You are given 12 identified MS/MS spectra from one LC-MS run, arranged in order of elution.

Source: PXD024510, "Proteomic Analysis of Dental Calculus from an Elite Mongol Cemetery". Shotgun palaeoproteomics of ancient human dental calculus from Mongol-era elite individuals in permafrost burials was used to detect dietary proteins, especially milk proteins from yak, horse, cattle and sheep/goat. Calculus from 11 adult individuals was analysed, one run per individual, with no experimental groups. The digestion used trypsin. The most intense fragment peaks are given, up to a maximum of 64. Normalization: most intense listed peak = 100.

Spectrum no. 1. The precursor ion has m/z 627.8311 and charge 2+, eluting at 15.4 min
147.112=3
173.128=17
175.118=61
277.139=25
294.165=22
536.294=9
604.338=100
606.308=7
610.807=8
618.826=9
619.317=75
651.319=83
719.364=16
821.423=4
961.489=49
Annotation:
ion	m/z
y1 +R	175.12
y6	604.34
y7 +D	719.36
y9 +IE	961.49
b2 +HR	294.17
b4 +IE	536.29
b5 +D	651.32
b7 +AV	821.42
b2-NH3	277.14
precursor-H2O++	618.83
precursor-NH3++	619.32
Best match: HRIEDAVSATR (prob. 99%)
Mods: none; Explained intensity: 93%

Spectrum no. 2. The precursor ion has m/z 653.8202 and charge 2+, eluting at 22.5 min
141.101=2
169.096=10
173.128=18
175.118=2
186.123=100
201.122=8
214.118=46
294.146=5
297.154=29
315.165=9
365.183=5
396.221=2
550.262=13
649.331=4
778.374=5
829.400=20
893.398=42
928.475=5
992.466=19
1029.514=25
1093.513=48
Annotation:
ion	m/z
y2 +M(ox)K	294.15
y3 +A	365.18
y5 +NA	550.26
y6 +V	649.33
y7 +E	778.37
y8 +D	893.40
y9 +V	992.47
y10 +T	1093.51
b2 +NV	214.12
b3 +T	315.17
y8-CH4SO	829.40
y10-CH4SO	1029.51
b3-H2O	297.15
b4-H2O	396.22
a2	186.12
int. VT-CO	173.13
int. VT	201.12
Best match: NVTVDEVNAAM(ox)K (prob. 99%)
Mods: oxidation on M11; Explained intensity: 95%

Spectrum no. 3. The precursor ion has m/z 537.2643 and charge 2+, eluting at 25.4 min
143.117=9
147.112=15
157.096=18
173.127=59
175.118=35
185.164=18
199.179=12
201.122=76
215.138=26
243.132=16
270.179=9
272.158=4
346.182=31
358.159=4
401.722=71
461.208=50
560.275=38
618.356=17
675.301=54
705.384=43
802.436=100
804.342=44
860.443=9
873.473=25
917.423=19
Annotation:
ion	m/z
y1 +R	175.12
y3 +GN	346.18
y4 +D	461.21
y5 +V	560.28
y6 +D	675.30
y7 +E	804.34
y8 +L	917.42
b2 +GV	157.10
b3 +L	270.18
int. LED	358.16
Best match: GVLEDVDGNR (prob. 99%)
Mods: none; Explained intensity: 37%

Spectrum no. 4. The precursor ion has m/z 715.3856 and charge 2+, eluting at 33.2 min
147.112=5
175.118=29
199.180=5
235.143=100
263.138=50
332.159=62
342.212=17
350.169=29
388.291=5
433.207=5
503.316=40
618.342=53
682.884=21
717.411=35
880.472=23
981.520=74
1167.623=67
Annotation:
ion	m/z
y1 +K	147.11
y3 +KL	388.29
y4 +D	503.32
y5 +D	618.34
y6 +V	717.41
y7 +Y	880.47
y8 +T	981.52
y10 +SV	1167.62
b2 +VY	263.14
b3 +S	350.17
b3-H2O	332.16
a2	235.14
Best match: VYSVTYVDDKLK (prob. 99%)
Mods: none; Explained intensity: 88%

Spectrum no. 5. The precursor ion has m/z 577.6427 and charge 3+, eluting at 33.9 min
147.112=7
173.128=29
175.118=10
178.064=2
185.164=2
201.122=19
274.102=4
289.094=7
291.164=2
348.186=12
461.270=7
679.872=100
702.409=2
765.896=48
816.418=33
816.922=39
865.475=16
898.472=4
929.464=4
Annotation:
ion	m/z
y1 +K	147.11
y3 +GS	291.16
y4 +G	348.19
y5 +L	461.27
y13++	679.87
y15++ +GD	765.90
y16++ +T	816.42
b2 +VT	201.12
a2	173.13
int. TGD	274.10
y16++ 13C	816.92
Best match: VTGDPERPYGVVLGGSK (prob. 90%)
Mods: none; Explained intensity: 87%

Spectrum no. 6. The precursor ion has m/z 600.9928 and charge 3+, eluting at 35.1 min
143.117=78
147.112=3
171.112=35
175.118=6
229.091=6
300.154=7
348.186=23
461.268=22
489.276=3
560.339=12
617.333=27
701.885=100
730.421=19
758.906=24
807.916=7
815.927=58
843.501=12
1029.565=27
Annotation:
ion	m/z
y1 +K	147.11
y4 +GGS	348.19
y5 +L	461.27
y6 +V	560.34
y13++	701.89
y14++ +N	758.91
y15++ +N	815.93
b2 +AV	171.11
a2	143.12
int. NN	229.09
Best match: AVNNPERPYTVVLGGSK (prob. 90%)
Mods: none; Explained intensity: 77%

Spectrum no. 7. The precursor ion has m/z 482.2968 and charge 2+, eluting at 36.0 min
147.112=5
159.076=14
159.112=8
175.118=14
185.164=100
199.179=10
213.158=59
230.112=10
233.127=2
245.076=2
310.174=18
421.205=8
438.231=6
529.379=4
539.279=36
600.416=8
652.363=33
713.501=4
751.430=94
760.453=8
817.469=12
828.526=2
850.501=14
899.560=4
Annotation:
ion	m/z
y1 +K	147.11
y2 +Y	310.17
y3 +Q	438.23
y4 +T	539.28
y5 +L	652.36
y6 +V	751.43
y7 +V	850.50
b2 +IV	213.16
b7	817.47
y3-NH3	421.21
a2	185.16
int. TQ	230.11
Best match: IVVLTQYK (prob. 99%)
Mods: none; Explained intensity: 83%

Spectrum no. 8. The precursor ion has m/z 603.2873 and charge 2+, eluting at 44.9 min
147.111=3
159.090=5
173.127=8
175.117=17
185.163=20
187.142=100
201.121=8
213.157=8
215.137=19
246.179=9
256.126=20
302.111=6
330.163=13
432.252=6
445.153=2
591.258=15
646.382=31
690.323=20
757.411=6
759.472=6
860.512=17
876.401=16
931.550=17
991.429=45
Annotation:
ion	m/z
y1 +K	147.11
y2 +V	246.18
y5 +DDD	591.26
y6 +V	690.32
y7 +W	876.40
y8 +D	991.43
b2 +TL	215.14
b3 +D	330.16
a2	187.14
int. DW	302.11
int. VDDD	445.15
immonium W	159.09
Best match: TLDWVDDDVK (prob. 99%)
Mods: none; Explained intensity: 61%

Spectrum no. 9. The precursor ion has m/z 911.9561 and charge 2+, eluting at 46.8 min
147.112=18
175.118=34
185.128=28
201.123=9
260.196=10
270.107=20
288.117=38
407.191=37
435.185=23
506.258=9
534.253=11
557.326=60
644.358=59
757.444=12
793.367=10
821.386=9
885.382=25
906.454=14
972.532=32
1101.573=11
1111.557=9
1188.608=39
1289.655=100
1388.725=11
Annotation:
ion	m/z
y1 +K	147.11
y2 +I	260.20
y5 +PAE	557.33
y6 +S	644.36
y7 +I	757.44
y9 +SQ	972.53
y10 +E	1101.57
y11 +S	1188.61
y12 +T	1289.66
y13 +V	1388.73
b3 +ATD	288.12
b4 +F	435.19
b5 +V	534.25
b3-H2O	270.11
a4	407.19
a5	506.26
int. VT	201.12
Best match: ATDFVTSESQISPAEIK (prob. 99%)
Mods: none; Explained intensity: 79%

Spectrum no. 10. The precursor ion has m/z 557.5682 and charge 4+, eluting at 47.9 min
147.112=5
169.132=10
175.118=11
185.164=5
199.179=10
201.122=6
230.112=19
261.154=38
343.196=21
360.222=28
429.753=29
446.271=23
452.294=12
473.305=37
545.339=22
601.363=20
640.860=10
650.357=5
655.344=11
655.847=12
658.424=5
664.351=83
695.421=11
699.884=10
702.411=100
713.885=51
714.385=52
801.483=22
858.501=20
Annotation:
ion	m/z
y1 +K	147.11
y2 +N	261.15
y3 +V	360.22
y4 +L	473.31
y5 +Q	601.36
y6 +T	702.41
y7 +V	801.48
b4	452.29
b6 +KD	695.42
b8++ +PV	446.27
b12++	664.35
b13++ +V	713.89
y3-NH3	343.20
b12-H2O++	655.34
int. VT	201.12
int. TQ	230.11
b12-H2O++ 13C	655.85
b13++ 13C	714.39
Best match: RPVVKDPVYGSEVVTQLVNK (prob. 99%)
Mods: none; Explained intensity: 80%

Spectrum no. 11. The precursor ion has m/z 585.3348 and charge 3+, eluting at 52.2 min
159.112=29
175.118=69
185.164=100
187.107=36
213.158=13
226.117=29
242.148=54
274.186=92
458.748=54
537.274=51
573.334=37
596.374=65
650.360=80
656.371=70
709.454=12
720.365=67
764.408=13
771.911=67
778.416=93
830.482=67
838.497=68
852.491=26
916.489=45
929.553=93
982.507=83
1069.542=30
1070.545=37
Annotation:
ion	m/z
y1 +R	175.12
y2 +V	274.19
y5 +AVE	573.33
y6 +M(ox)	720.37
y8 +PV	916.49
y8++	458.75
b5++	242.15
b6 +L	596.37
b7 +L	709.45
b8 +E	838.50
y6-CH4SO	656.37
y8-CH4SO	852.49
Best match: KASPVLLEPVM(ox)AVEVR (prob. 99%)
Mods: oxidation on M11; Explained intensity: 45%

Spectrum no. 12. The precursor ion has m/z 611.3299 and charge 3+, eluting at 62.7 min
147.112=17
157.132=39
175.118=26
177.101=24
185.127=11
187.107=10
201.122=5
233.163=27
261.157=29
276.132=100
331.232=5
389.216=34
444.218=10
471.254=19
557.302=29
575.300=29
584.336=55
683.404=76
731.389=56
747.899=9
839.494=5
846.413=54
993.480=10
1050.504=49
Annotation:
ion	m/z
y1 +K	147.11
y3 +AL	331.23
y5 +ED	575.30
y7 +GV	731.39
y8 +D	846.41
y9 +F	993.48
y10 +G	1050.50
b5	471.25
b6 +I	584.34
b7 +V	683.40
b9 +VG	839.49
int. AL-CO	157.13
int. AL	185.13
Best match: AGKDVIVVGFDGVEDALK (prob. 99%)
Mods: none; Explained intensity: 58%